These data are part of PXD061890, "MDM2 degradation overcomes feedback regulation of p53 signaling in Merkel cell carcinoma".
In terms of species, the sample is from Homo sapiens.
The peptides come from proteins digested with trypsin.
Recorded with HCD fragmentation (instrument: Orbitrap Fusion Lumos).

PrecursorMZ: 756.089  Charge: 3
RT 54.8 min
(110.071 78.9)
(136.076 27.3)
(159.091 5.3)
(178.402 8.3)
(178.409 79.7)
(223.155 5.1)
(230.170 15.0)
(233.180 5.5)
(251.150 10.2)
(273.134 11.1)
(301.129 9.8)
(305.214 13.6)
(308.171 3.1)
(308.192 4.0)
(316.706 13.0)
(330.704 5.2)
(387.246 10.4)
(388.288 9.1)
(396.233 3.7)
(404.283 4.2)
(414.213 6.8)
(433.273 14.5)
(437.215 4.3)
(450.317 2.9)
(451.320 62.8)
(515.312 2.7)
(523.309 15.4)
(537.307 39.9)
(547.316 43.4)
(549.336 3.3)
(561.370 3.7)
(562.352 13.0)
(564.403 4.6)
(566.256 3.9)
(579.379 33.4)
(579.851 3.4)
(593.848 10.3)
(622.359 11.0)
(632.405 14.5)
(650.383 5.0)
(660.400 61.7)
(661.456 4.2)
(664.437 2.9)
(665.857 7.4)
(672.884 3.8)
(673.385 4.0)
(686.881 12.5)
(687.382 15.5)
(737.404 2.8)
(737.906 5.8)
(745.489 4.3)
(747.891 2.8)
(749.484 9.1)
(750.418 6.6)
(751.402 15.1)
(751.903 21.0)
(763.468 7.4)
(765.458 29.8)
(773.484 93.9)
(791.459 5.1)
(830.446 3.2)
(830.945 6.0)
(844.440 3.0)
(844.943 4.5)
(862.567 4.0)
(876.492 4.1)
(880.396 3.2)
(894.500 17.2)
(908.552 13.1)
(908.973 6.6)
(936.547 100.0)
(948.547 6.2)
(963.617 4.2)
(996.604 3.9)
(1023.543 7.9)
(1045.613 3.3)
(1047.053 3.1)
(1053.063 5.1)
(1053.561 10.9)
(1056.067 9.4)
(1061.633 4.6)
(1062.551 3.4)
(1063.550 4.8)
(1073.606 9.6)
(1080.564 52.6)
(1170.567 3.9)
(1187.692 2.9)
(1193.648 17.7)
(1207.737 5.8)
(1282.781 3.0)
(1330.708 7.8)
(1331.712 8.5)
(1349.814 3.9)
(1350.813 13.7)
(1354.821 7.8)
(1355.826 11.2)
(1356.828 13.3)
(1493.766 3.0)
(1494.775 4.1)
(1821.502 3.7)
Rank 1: (tmtpro)-QNILYHLGEEWQK(tmtpro) (99%)
Mods: a TMTpro tag on the N-terminus and a TMTpro tag on K13; Explained intensity: 71%; Cleavages seen: 12 of 12; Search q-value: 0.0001; Precursor neutral mass: 2265.245 Da
Peak assignments:
451.320,y1
579.379,y2
765.458,y3
894.500,y4
1023.543,y5
1080.564,y6
1193.648,y7
1330.708,y8
665.857,y8 2+
1493.766,y9
433.273,b1
547.316,b2
660.400,b3
773.484,b4
936.547,b5
1073.606,b6
537.307,b6 2+
593.848,b7 2+
622.359,b8 2+
686.881,b9 2+
751.402,b10 2+
844.440,b11 2+
561.370,y2-H2O
562.352,y2-NH3
876.492,y4-H2O
1062.551,y6-H2O
908.973,y12-NH3 2+
632.405,a3
745.489,a4
908.552,a5
1045.613,a6
750.418,prec-NH3 3+
223.155,HL-CO internal
251.150,HL internal
273.134,YH-CO internal
301.129,YH internal
308.171,HLG internal
414.213,LYH internal
437.215,HLGE internal
110.071,imm H
136.076,imm Y
159.091,imm W
305.214,whole tag
687.382,b9 2+ isotope
751.903,b10 2+ isotope
844.943,b11 2+ isotope
1331.712,y8 isotope
1494.775,y9 isotope